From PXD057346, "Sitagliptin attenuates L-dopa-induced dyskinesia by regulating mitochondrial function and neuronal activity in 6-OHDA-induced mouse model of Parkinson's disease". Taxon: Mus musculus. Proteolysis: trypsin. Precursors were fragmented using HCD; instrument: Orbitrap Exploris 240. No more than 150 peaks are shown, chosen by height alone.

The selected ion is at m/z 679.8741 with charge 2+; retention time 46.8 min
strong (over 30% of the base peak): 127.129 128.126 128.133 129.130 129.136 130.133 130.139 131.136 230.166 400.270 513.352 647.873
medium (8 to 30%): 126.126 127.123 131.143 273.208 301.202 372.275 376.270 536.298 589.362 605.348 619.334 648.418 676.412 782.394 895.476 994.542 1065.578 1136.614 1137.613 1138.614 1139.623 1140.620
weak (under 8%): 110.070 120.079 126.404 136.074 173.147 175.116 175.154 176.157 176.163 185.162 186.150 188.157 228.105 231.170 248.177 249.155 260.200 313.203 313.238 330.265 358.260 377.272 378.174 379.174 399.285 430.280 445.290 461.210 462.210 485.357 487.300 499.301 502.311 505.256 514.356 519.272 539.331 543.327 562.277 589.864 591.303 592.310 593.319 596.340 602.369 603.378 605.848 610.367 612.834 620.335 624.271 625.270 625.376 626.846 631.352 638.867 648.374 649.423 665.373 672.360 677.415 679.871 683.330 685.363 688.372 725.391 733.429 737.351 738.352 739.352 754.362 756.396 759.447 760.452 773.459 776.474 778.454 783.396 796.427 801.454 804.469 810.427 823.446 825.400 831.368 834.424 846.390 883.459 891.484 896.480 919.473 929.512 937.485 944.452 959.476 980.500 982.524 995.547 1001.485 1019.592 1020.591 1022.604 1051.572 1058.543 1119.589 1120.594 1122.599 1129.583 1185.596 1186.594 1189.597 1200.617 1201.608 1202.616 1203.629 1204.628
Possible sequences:
1) (+229.16)-AVLYM(+15.99)C(+57.02)K(+229.16) - very high
Chemical formula: C55[13C]8H105N11[15N]2O15S2
Monoisotopic mass: 1357.7504 Da
Error: -12.3 ppm
Share of listed intensity explained: 76%
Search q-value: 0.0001
Source protein: Prostaglandin-H2 D-isomerase (Ptgds, O09114)
Location: 60-66
Species: Mus musculus
Neutral mass: 1357.734 Da
Order not shown by the fragments: none
Labelled peaks: 126.126 reporter ion; 127.123 reporter ion; 127.129 reporter ion; 128.126 reporter ion; 128.133 reporter ion; 129.130 reporter ion; 129.136 reporter ion; 130.133 reporter ion; 130.139 reporter ion; 131.136 reporter ion; 131.143 reporter ion; 136.074 imm. Y; 230.166 intact tag; 231.170 intact tag isotope; 273.208 a1; 301.202 b1; 358.260 y1-H2O; 372.275 a2; 376.270 y1; 377.272 y1 isotope; 400.270 b2; 485.357 a3; 513.352 b3; 514.356 b3 isotope; 519.272 y2-NH3; 536.298 y2; 619.334 y3-CH4SO; 620.335 y3-CH4SO isotope; 647.873 p-CH4SO++; 648.374 p-CH4SO++ isotope; 648.418 a4; 649.423 a4 isotope; 676.412 b4; 677.415 b4 isotope; 679.871 p++; 683.330 y3; 759.447 b5-CH4SO; 760.452 b5-CH4SO isotope; 782.394 y4-CH4SO; 783.396 y4-CH4SO isotope; 823.446 b5; 846.390 y4; 895.476 y5-CH4SO; 896.480 y5-CH4SO isotope; 919.473 b6-CH4SO; 959.476 y5; 994.542 y6-CH4SO; 995.547 y6-CH4SO isotope; 1058.543 y6